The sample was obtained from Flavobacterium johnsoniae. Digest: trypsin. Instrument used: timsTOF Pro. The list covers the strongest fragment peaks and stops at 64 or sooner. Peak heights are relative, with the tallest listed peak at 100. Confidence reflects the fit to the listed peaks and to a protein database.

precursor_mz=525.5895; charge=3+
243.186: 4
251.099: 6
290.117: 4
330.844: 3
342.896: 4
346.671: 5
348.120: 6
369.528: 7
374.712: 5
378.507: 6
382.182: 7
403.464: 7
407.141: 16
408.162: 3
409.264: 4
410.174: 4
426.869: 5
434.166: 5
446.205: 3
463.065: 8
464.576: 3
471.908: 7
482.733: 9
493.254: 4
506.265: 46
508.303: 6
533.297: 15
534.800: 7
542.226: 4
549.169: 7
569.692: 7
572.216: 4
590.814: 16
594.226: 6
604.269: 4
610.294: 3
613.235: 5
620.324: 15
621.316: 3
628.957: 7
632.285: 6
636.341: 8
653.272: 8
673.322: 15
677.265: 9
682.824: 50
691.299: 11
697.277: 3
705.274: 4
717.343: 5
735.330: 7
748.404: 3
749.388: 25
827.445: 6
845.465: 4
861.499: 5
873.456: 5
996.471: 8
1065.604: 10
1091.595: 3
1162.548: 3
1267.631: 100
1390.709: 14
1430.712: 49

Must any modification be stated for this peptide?
None to report.

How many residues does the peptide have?
14 residues in total.

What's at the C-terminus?
R = arginine.

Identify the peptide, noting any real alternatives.
SGYSDGFIKNPAYR
Probability correct: 99%

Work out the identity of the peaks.
b3-H2O (290.117), y6^2 (374.712), internal NPAY (446.205), y4 (506.265), y9^2 (533.297), y10^2 (590.814), b12-H2O^2 (610.294), y5 (620.324), y6 (748.404), y7 (861.499), y9 (1065.604), y11 (1267.631), y12 (1430.712)